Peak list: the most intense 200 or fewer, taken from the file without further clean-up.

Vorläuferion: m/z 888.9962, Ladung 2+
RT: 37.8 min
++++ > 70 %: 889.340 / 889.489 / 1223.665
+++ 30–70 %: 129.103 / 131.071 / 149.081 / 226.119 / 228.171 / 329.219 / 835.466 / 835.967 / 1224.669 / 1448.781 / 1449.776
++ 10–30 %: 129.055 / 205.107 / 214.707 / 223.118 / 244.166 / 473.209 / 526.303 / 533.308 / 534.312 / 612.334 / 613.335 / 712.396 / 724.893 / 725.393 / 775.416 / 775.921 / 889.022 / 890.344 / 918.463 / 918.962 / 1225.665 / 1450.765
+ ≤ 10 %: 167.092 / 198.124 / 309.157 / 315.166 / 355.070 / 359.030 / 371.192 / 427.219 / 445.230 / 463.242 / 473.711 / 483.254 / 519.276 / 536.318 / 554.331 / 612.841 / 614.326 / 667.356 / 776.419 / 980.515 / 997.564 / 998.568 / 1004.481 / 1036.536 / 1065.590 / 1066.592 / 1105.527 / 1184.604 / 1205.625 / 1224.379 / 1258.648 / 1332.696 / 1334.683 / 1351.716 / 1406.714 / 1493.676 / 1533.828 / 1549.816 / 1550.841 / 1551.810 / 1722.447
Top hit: VKTPQPETAIVSGPQPK, secure
Molecular formula: C79H133N21O25
Theoretical neutral mass: 1775.9781 Da
Intensity explained: 42%
Backbone bonds with an ion: 9 of 16
Source protein: 40S ribosomal protein S11 (PF3D7_0516200, A0A5K1K925)
Position in protein: 6-22
Protein's organism: Plasmodium falciparum
Observed mass: 1775.978 Da
Stretches of unproven order: V1-K2, P6-E7, T8-I10, G13-Q15, P16-K17
Ion assignments:
| m/z | ion |
|---|---|
| 129.103 | y1-18 |
| 228.171 | b2 |
| 244.166 | y2 |
| 329.219 | b3 |
| 526.303 | y5 |
| 533.308 | b10(2+) |
| 536.318 | b5-18 |
| 554.331 | b5 |
| 612.334 | y12(2+) |
| 612.841 | y12(2+)+i |
| 613.335 | y6 |
| 667.356 | y13-18(2+) |
| 712.396 | y7 |
| 724.893 | y14(2+) |
| 725.393 | y14(2+)+i |
| 775.416 | y15(2+) |
| 775.921 | y15(2+)+i |
| 776.419 | y15(2+)+2i |
| 997.564 | y10 |
| 998.568 | y10+i |
| 1065.590 | b10 |
| 1066.592 | b10+i |
| 1223.665 | y12 |
| 1224.669 | y12+i |
| 1225.665 | y12+2i |
| 1334.683 | y13-17 |
| 1351.716 | y13 |
| 1448.781 | y14 |
| 1449.776 | y14+i |
| 1533.828 | b15 |
| 1549.816 | y15 |

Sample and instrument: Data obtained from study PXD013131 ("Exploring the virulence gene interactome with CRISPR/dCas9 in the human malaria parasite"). Organism(s): Plasmodium falciparum 3D7. Sample conditions: strain: 3D7. Digestion of the proteins employed trypsin. Mass spectrometer: Q Exactive HF-X. Fragmentation method: HCD.